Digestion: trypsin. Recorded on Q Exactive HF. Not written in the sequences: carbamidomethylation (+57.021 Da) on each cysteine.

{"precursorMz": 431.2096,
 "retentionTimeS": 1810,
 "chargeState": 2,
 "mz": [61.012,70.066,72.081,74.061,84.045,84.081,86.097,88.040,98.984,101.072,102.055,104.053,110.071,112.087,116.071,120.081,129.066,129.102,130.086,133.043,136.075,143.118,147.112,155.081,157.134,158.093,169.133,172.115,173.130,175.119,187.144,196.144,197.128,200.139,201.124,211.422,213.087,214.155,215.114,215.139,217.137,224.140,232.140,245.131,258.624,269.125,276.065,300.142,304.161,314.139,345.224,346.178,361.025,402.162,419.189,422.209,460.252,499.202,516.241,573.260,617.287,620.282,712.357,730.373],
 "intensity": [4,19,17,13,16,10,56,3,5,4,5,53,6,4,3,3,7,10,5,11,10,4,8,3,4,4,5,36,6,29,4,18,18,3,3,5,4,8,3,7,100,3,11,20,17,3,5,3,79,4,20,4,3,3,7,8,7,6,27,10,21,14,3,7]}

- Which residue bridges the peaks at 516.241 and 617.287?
  Observed 101.046, residue mass 101.048, matched to threonine (T).

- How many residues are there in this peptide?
  The peptide is 7 residues long.

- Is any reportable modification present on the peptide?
  None to report.

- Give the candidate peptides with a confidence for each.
  MLTPDER (confidence 0.99)

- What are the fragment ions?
  a2 at 217.137, y2 at 304.161, immonium L/I at 86.097, immonium M at 104.053, y1 at 175.119, y4 at 516.241, y5 at 617.287, b2 at 245.131, immonium P at 70.066, internal-LT-H2O at 197.128, y4++ at 258.624, immonium E-H2O at 84.045, immonium T at 74.061, precursor-H2O++ at 422.209, y6 at 730.373, y3 at 419.189, internal-LT at 215.139, immonium E at 102.055, b3 at 346.178, immonium R-NH3 at 112.087, y1-NH3 at 158.093, internal-PD at 213.087, internal-LT-CO at 187.144, y3-NH3 at 402.162, y6-H2O at 712.357, y5-H2O++ at 300.142, immonium D at 88.040

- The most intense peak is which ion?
  Peak at m/z 217.137, assigned a2: the first 2 residues (ML), charge 1+, minus CO.

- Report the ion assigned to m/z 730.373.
  At m/z 730.373 the ion is y6, which denotes the last 6 residues (LTPDER), charge 1+.

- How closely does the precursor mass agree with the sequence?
  That is an error of -1.8 ppm, since the calculated m/z is 431.2104.